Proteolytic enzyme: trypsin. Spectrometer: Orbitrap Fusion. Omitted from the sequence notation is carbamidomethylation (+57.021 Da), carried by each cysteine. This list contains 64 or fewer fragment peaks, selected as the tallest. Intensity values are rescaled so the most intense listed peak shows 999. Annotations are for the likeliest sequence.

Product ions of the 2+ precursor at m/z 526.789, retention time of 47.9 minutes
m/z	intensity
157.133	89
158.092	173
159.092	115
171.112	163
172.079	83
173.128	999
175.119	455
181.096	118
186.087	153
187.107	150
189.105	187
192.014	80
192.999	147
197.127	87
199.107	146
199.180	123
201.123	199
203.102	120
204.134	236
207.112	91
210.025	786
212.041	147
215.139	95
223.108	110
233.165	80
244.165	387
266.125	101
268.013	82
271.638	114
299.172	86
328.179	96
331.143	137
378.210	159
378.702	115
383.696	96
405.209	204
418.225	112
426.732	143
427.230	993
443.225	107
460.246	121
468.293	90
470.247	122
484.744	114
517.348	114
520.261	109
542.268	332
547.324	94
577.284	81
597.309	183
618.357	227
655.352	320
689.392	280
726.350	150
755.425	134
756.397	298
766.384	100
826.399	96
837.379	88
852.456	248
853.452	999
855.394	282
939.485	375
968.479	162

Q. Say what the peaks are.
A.
a2	173.128
y1	175.119
y8	939.485
y6	689.392
y7	852.456
b2	201.123
y1-NH3	158.092
y7^2+	426.732
y8^2+	470.247
y4	517.348

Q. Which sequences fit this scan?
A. ISYGDTLKR, 98%

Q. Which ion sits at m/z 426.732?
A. m/z 426.732 = y7^2+; the last 7 residues (YGDTLKR), charge 2+.

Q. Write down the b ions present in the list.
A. b2.

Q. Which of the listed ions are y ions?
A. y1, y4, y6, y7 and y8.